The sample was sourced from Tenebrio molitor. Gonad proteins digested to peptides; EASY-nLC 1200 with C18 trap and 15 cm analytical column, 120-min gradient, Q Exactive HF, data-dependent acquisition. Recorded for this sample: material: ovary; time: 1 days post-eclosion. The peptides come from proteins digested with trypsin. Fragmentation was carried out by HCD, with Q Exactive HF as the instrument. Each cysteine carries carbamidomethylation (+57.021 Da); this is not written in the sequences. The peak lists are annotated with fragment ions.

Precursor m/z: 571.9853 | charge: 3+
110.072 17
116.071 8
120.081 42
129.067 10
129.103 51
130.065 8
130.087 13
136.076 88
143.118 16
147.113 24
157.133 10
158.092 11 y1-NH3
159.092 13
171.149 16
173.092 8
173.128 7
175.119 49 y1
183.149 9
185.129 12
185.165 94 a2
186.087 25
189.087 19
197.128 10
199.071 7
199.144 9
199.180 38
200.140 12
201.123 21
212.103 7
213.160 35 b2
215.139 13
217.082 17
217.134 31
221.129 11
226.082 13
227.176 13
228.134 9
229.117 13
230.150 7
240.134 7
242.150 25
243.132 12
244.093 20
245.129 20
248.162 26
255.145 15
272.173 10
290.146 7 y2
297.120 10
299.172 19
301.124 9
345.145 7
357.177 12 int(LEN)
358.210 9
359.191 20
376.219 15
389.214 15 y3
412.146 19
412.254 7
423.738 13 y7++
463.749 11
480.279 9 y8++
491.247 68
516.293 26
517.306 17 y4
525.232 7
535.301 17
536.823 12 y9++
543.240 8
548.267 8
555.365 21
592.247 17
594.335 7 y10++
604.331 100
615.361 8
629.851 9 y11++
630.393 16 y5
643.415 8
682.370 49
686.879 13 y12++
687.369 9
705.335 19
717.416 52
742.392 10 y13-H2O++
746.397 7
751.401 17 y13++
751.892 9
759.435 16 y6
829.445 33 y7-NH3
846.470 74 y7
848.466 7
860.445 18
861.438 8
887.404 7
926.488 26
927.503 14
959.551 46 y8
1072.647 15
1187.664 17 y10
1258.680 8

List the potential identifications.
VLENADLLSELKVDR (99%)

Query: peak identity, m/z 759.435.
Peak m/z 759.435 -> y6: the last 6 residues (ELKVDR), charge 1+.